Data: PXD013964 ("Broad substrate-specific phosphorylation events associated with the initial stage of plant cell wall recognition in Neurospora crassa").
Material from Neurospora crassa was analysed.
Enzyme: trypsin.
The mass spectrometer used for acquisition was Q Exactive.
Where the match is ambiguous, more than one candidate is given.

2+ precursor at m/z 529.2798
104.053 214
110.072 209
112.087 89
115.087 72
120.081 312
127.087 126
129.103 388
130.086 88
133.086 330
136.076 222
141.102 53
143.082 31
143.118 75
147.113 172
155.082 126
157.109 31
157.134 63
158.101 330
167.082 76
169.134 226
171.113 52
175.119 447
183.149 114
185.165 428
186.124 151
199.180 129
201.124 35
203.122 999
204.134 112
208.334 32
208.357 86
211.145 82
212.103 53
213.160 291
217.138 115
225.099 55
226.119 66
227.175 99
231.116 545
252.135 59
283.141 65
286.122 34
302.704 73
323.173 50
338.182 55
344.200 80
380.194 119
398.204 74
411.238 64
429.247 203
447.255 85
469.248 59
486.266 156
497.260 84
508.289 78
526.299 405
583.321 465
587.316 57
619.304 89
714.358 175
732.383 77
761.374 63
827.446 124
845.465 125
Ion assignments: a2 at 203.122, b2 at 231.116, y7 at 583.321, y6 at 526.299, y1-H2O at 129.103, imm M at 104.053, y5 at 429.247, y8 at 714.358, y1 at 147.113, y2-H2O at 186.124, y9 at 827.446, internal PPGAG at 380.194, y2 at 204.134, y1-NH3 at 130.086, b3 at 344.200, internal PGA at 226.119, internal PGAG at 283.141, internal GPP at 252.135, internal PPGA at 323.173, internal MGP at 286.122
Proposed peptide: MVLMGPPGAGK
Match confidence: 99%
PTMs: none; Intensity explained: 45%; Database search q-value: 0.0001; Precursor neutral mass: 1056.545 Da; Order not shown by the fragments: M1-V2, P7-A9